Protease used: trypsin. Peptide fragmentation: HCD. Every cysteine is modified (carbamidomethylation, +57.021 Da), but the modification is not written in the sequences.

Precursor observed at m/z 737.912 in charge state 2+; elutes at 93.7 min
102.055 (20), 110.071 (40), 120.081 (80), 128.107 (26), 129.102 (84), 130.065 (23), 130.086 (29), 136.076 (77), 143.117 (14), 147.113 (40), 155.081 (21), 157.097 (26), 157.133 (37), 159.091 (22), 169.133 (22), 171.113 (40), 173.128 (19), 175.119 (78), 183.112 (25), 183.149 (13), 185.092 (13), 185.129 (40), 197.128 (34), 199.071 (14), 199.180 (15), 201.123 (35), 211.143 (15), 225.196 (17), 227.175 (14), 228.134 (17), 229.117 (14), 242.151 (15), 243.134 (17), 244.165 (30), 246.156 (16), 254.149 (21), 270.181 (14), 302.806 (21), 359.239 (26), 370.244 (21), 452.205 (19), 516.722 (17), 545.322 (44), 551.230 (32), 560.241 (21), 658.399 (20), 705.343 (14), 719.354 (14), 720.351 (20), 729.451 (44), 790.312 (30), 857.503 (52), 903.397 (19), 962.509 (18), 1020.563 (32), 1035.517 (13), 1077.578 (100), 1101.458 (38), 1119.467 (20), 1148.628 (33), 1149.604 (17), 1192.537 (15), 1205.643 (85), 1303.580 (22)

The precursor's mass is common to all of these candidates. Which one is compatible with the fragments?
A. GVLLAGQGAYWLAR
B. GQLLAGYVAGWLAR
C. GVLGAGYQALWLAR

C fits best. The number of matched b and y ions is 7 for A, 4 for B and 13 for C.

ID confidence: 0.99
Peak annotations: a2 129.102, Imm-Y 136.076, b2 157.097, Imm-W 159.091, y1 175.119, internal LGA 242.151, y2 246.156, b3 270.181, y3 359.239, y4 545.322, y5 658.399, y6 729.451, y7 857.503, y8 1020.563, y9 1077.578, y10 1148.628, y11 1205.643